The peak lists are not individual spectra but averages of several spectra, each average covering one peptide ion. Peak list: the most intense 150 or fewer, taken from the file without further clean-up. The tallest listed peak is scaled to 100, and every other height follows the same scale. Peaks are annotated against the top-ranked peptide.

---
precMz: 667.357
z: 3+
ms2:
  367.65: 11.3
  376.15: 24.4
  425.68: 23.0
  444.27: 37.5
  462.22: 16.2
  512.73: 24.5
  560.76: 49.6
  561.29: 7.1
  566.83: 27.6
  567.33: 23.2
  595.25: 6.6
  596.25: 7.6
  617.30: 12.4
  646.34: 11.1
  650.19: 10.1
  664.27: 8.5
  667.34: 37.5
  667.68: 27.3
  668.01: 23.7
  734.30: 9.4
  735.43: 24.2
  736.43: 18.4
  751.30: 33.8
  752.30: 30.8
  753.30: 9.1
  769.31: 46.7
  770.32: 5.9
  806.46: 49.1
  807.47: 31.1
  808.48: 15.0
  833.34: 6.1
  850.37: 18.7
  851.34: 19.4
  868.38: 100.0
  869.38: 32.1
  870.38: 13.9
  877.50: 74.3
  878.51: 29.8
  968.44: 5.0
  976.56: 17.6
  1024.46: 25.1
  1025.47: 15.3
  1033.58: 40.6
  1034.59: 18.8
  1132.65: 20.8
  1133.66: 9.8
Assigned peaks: b8-H2O(2+) at 376.15, b9-H2O(2+) at 425.68, y4 at 444.27, b11(2+) at 512.73, y11(2+) at 566.83, y11(2+)+i at 567.33, b6 at 595.25, b7-H2O at 664.27, precursor(3+) at 667.34, precursor(3+)+i at 667.68, precursor(3+)+2i at 668.01, y6 at 735.43, y6+i at 736.43, b8-H2O at 751.30, b8-H2O+i at 752.30, b8-H2O+2i at 753.30, b8 at 769.31, b8+i at 770.32, y7 at 806.46, y7+i at 807.47, y7+2i at 808.48, b9-H2O at 850.37, b9-NH3 at 851.34, b9 at 868.38, b9+i at 869.38, b9+2i at 870.38, y8 at 877.50, y8+i at 878.51, y9 at 976.56, b11 at 1024.46, b11+i at 1025.47, y10 at 1033.58, y10+i at 1034.59, y11 at 1132.65, y11+i at 1133.66
Candidate sequences:
1. HNTGANSSVVGVAAYKPLSK (probable)
Mods: none
Molecular formula: C87H142N26O28
Theoretical neutral mass: 1999.0487 Da
Bond coverage: 9 of 19
Order not fixed by the main ion series: H1-N6, Y15-K16, P17-K20

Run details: Sample from Zea mays. Note that fragmentation was by CID.